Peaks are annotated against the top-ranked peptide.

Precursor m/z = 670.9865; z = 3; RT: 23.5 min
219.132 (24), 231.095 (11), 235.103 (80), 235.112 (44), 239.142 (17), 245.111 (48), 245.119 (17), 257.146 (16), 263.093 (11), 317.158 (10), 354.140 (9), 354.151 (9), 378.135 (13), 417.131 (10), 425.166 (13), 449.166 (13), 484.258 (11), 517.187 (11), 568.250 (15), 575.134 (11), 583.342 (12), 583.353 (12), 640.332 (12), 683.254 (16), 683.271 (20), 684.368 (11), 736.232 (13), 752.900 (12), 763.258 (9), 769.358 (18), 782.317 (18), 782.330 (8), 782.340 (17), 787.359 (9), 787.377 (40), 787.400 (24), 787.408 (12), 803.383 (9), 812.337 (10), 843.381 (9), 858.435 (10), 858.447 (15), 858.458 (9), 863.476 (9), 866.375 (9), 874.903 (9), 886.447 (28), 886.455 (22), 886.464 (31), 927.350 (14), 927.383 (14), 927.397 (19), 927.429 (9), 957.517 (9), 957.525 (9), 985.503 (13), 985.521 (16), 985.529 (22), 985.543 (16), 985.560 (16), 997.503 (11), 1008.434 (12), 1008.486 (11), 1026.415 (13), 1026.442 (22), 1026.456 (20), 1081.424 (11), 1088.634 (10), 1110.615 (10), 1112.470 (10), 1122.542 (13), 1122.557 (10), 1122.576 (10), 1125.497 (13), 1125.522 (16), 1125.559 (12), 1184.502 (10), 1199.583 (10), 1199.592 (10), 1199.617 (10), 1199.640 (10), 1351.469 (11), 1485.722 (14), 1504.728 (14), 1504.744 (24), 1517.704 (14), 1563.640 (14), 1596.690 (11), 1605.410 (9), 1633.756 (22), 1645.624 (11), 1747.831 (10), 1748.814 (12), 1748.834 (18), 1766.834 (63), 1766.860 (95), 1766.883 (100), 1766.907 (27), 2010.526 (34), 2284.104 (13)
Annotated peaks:
y2	245.111
SHE internal	354.140
b4	484.258
b6	684.368
b14-H2O^2+	752.900
b7-H2O	769.358
b7	787.377
y7	812.337
a8	858.447
b16-H2O^2+	874.903
b8	886.447
y8	927.383
a9	957.517
b9	985.521
y9-H2O	1008.434
y9	1026.442
y10	1125.497
b11	1199.617
b14-H2O	1504.744
b15-H2O	1633.756
b16-H2O	1748.834
b16	1766.834
Possible sequences:
- RTPEVTCVVVDVSHEDPE (0.99)
Modifications: none | Molecular formula: C84H135N23O32S | Calculated mass: 2009.9364 Da | Precursor error: +0.6 ppm | Share of listed intensity explained: 25% | Backbone bonds with an ion: 8 of 17 | Neutral mass: 2009.938 Da

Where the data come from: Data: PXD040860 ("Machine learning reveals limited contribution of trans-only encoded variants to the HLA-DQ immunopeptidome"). In terms of species, the sample is from Homo sapiens. Recorded for this sample: run type: fraction series; strain: IHW09075; material: HLA-homozygous B lymphoblastoid cells; medium: RPMI with 15% fetal bovine serum and sodium pyruvate; extract: HLA-DQ-bound peptides (SPVL3 antibody affinity eluate); fraction: RP-HPLC fraction 21. These peptides were analyzed without prior protease digestion. Tandem mass spectra were obtained on TripleTOF 5600.